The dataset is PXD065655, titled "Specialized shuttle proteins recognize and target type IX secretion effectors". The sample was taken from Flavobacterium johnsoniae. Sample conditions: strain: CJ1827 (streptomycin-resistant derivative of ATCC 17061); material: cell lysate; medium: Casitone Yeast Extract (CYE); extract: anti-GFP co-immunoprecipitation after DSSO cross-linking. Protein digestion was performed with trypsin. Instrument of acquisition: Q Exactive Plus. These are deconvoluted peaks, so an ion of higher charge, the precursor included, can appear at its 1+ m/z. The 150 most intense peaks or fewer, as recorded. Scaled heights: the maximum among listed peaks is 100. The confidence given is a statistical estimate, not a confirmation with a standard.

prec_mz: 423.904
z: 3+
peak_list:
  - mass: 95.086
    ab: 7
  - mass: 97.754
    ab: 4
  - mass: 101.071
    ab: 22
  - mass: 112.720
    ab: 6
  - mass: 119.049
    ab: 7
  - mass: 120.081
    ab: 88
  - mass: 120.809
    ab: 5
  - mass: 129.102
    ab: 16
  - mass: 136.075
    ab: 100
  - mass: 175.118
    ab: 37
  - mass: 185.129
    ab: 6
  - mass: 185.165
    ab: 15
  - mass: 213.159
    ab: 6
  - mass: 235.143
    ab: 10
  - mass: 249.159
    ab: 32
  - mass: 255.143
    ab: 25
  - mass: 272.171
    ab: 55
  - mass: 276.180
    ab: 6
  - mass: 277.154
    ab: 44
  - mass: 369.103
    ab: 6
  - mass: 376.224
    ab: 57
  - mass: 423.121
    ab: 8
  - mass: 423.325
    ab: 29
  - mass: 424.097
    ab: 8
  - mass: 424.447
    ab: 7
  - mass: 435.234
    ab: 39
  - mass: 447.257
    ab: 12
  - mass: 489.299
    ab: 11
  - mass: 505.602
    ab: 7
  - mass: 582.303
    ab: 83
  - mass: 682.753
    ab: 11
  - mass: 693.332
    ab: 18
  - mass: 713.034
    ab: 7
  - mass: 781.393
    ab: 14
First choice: LYVIAQFYPR, 99%
Modified residues: none
Precursor neutral mass: 1268.690 Da
Stretches of unproven order: L1-Y2, A5-Q6
Assigned peaks: imm. Q 101.071 | imm. F 120.081 | imm. Y 136.075 | y1 175.118 | int. IA 185.129 | int. VI-CO 185.165 | int. VI 213.159 | a2 249.159 | y2-NH3 255.143 | y2 272.171 | b2 277.154 | b3 376.224 | y3 435.234 | int. YVIA 447.257 | b4 489.299 | y4 582.303 | y5-NH3 693.332 | y6 781.393